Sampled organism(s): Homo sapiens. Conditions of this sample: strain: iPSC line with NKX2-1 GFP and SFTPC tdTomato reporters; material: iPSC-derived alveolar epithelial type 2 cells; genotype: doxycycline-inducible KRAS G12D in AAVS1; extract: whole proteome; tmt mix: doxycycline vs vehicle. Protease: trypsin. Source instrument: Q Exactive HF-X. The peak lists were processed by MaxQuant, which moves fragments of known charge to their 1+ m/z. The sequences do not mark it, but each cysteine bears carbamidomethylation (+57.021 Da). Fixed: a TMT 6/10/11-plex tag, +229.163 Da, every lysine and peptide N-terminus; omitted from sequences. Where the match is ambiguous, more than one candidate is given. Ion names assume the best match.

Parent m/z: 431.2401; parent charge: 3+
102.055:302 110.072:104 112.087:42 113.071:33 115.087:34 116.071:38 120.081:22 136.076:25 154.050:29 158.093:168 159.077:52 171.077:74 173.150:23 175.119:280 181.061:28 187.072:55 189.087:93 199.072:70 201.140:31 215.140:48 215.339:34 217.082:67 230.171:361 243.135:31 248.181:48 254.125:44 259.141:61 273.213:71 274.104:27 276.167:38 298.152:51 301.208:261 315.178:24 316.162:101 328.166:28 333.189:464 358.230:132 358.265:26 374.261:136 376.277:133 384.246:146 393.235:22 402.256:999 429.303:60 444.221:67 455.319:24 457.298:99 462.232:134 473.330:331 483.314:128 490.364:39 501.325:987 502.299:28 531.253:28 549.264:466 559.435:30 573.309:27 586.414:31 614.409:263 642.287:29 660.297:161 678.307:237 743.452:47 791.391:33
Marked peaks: y1 175.12 | y2 276.17 | y3 333.19 | y4 462.23 | y5 549.26 | y6 678.31 | y7 791.39 | b1 301.21 | b2 402.26 | b3 501.33 | b4 614.41 | b5 743.45 | y1-17 158.09 | y2-17 259.14 | y3-18 315.18 | y3-17 316.16 | y4-18 444.22 | y5-18 531.25 | y6-18 660.30 | b2-18 384.25 | b3-18 483.31 | a1 273.21 | a2 374.26 | a3 473.33 | a4 586.41 | int. GT 159.08 | int. EG 187.07 | int. ES-28 189.09 | int. ES-18 199.07 | int. LE-28 215.14 | int. ES 217.08 | int. LE 243.14 | int. SEG 274.10 | immonium E 102.06 | immonium R-17 112.09 | tag ion 230.17
ID: ATVLESEGTR (99%)
Calculated mass: 1290.6982 Da
Precursor error: +0.2 ppm
Bonds covered: 9 of 9
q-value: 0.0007
Species: Homo sapiens
Precursor neutral mass: 1290.698 Da